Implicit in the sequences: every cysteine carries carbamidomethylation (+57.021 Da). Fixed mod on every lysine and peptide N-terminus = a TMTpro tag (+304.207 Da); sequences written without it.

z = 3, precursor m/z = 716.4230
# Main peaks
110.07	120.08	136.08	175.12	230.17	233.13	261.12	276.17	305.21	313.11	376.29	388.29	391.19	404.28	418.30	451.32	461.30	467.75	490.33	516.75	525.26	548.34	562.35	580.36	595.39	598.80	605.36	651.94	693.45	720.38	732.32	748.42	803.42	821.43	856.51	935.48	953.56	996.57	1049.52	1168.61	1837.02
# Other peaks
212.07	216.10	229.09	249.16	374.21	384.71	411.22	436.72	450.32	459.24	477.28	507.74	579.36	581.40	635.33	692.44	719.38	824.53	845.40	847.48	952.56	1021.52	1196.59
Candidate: IKEPLLLPEDDTR [fairly high]
Mods: only the fixed ones | Mass error: -1.1 ppm | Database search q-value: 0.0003 | Source protein: Cadherin-3 (CDH3, P22223) | Observed mass: 2146.247 Da | Residues whose order the peaks leave open: K2-E3, P4-L5, P8-D10
Labelled peaks: y1 = 175.12; y2 = 276.17; y3 = 391.19; y6 = 732.32; y7 = 845.40; y10 = 1168.61; b1 = 418.30; b3^2+ = 490.33; b5^2+ = 595.39; b6^2+ = 651.94; intact tag = 305.21
Apparently also in the isolation window: VGSGDTNNFPYLEK (3+, m/z 717.05): y1 = 451.32; b2 = 461.30; b3 = 548.34; y2 = 580.36; b4 = 605.36; y3 = 693.45; b5 = 720.38; b6 = 821.43; y4 = 856.51; b7 = 935.48; y5 = 953.56; b8 = 1049.52; b9 = 1196.59

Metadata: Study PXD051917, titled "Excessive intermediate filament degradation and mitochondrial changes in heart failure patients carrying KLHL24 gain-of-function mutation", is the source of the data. Source species: Homo sapiens. Protein cleavage by trypsin. How were the spectra acquired? On Orbitrap Exploris 480, using HCD.